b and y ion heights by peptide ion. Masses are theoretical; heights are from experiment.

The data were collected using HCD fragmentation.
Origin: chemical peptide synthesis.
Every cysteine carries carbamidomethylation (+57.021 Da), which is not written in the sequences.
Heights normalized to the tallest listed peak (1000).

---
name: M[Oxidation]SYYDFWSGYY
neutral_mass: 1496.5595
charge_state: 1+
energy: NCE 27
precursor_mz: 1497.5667
mz: [235.075,345.145,398.138,402.166,489.198,561.201,675.277,676.228,822.346,823.297,1009.376,1096.408,1100.436,1153.430,1263.499,1316.493]
y: [170,60,330,60,100,120,440,660,310,800,1000,710,100,440,100,650]
assignment: ["b2","y2","b3","y3","y4","b4","y5","b5","y6","b6","b7","b8","y8","b9","y9","b10"]

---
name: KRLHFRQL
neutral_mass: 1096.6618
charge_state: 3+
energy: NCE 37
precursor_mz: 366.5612
mz: [132.102,260.160,268.177,285.203,341.711,350.698,416.262,419.762,485.291,535.346,563.330,682.415,700.389]
y: [155,70,1000,99,70,56,296,155,56,113,803,127,155]
assignment: ["y1","y2","b4^2","b2","b5^2","y5^2","y3","b6^2","y7^2","b4","y4","b5","y5"]

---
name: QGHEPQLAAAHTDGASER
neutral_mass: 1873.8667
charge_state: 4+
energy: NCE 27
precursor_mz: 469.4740
mz: [175.119,275.124,323.146,339.154,391.194,395.696,400.199,431.214,436.696,452.189,472.215,475.236,507.734,519.252,543.252,549.242,582.943,599.794,634.279,663.823,677.300,712.350,735.327,790.384,872.386,943.423]
y: [80,120,30,120,60,40,10,10,300,60,160,60,490,190,1000,160,30,460,180,30,170,90,270,30,70,20]
assignment: ["y1","b5^2","b3","b6^2","y3","b7^2","y12^3","b8^2","y8^2","b4","y9^2","y14^3","y10^2","y5","y11^2","b5","y17^3","y12^2","y6","y13^2","b6","y14^2","y7","b7","y8","y9"]

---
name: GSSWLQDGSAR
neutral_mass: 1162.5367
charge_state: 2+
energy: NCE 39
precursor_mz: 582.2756
mz: [145.061,175.119,232.093,246.156,333.188,390.210,418.172,505.237,633.295,746.379,932.458,1019.490]
y: [50,210,20,60,40,1000,10,390,880,870,130,60]
assignment: ["b2","y1","b3","y2","y3","y4","b4","y5","y6","y7","y8","y9"]

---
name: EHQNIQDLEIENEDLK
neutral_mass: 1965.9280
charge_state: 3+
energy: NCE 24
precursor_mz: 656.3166
mz: [147.113,255.109,260.197,267.109,311.651,375.224,375.680,395.167,430.722,433.194,489.736,495.243,504.266,509.210,551.785,554.257,610.799,618.309,622.294,673.328,732.342,747.352,750.353,796.863,854.376,860.436,865.380,978.464,989.479,1102.563,1107.506,1217.590,1220.591]
y: [110,20,110,40,40,60,90,30,260,500,220,30,50,140,70,280,30,340,340,40,40,830,200,30,30,1000,620,220,700,60,480,170,20]
assignment: ["y1","b4^2","y2","b2","b5^2","y3","b6^2","b3","y7^2","b7^2","b8^2","y8^2","y4","b4","y9^2","b9^2","b10^2","y5","b5","y11^2","b12^2","y6","b6","b13^2","b14^2","y7","b7","b8","y8","y9","b9","y10","b10"]

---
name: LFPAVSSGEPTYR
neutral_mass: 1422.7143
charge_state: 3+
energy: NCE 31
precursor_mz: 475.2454
mz: [175.119,220.119,261.160,268.645,338.182,358.213,429.250,439.230,528.318,536.283,582.288,665.325,722.347,759.404,809.379,896.411,995.479,1066.516]
y: [180,10,230,420,110,20,30,200,20,1000,130,30,170,20,50,220,150,100]
assignment: ["y1","y3^2","b2","y4^2","y2","b3","b4","y3","b5","y4","y11^2","y5","y6","b8","y7","y8","y9","y10"]

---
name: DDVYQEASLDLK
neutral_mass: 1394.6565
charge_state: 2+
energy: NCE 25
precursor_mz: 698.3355
mz: [147.113,231.061,260.197,330.130,375.224,452.243,488.308,493.193,533.774,575.340,583.309,621.251,646.377,750.294,775.420,821.331,903.478,908.363,1066.542,1136.474,1165.610]
y: [70,280,150,770,140,60,70,140,250,230,90,70,370,80,650,50,720,20,1000,10,80]
assignment: ["y1","b2","y2","b3","y3","y8^2","y4","b4","y9^2","y5","y10^2","b5","y6","b6","y7","b7","y8","b8","y9","b10","y10"]

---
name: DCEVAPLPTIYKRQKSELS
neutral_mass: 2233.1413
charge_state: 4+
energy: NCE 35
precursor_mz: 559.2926
mz: [106.050,219.134,276.065,405.107,483.940,504.176,553.986,563.304,569.814,575.213,577.665,626.356,672.266,676.880,725.407,781.949,785.350,830.475,847.463,865.994,975.558,1138.621]
y: [80,50,200,250,270,220,50,10,50,460,20,90,110,150,1000,50,10,90,20,30,20,20]
assignment: ["y1","y2","b2","b3","y12^3","b4","y14^3","y5","y9^2","b5","y15^3","y10^2","b6","y11^2","y12^2","y13^2","b7","y14^2","y7","y15^2","y8","y9"]

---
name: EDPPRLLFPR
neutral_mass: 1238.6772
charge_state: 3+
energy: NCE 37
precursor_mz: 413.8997
mz: [175.119,245.077,272.172,401.258,419.240,449.785,498.311,532.324,645.408]
y: [210,20,170,90,130,1000,550,90,160]
assignment: ["y1","b2","y2","y6^2","y3","y7^2","y8^2","y4","y5"]

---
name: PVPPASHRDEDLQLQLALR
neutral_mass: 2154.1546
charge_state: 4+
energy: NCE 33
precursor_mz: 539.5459
mz: [175.119,197.128,288.203,294.181,300.695,357.237,359.240,401.191,438.886,472.324,481.572,519.267,600.383,601.283,621.334,653.685,657.826,713.467,721.855,778.397,841.525,847.453,882.971,931.498,954.609]
y: [270,450,140,10,10,10,540,160,50,1000,60,10,880,140,60,240,240,560,200,30,60,30,50,190,30]
assignment: ["y1","b2","y2","b3","y5^2","y6^2","y3","b11^3","b12^3","y4","b13^3","b14^3","y5","b11^2","y16^3","y17^3","b12^2","y6","b13^2","b14^2","y7","y14^2","y15^2","y16^2","y8"]

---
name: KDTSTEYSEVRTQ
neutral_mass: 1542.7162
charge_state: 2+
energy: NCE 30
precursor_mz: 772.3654
mz: [147.076,244.129,248.124,345.177,404.225,503.294,632.336,648.807,662.299,699.331,719.368,882.432,1011.474,1112.522,1199.554,1300.602,1415.629]
y: [165,639,144,144,340,649,134,196,330,186,722,1000,670,443,443,722,629]
assignment: ["y1","b2","y2","b3","y3","y4","y5","b11^2","b6","b12^2","y6","y7","y8","y9","y10","y11","y12"]

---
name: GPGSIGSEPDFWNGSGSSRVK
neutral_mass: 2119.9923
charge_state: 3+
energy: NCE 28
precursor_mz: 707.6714
mz: [147.113,155.081,212.103,299.135,317.188,360.704,389.214,412.219,446.236,489.314,539.275,576.346,612.810,633.368,670.323,685.315,718.849,720.400,777.421,783.371,826.887,855.398,891.464,897.395,911.940,938.416,955.456,983.966,1044.463,1077.544,1224.612,1436.692]
y: [70,160,130,200,20,50,80,170,80,40,60,50,130,160,30,70,480,150,410,90,130,1000,390,100,370,20,120,320,160,110,50,110]
assignment: ["y1","b2","b3","b4","y6^2","y7^2","y8^2","b5","y9^2","y4","y10^2","y5","y11^2","y6","y12^2","b8","y13^2","y7","y8","y14^2","y15^2","y16^2","y9","b10","y17^2","b19^2","y18^2","y19^2","b11","y10","y11","y13"]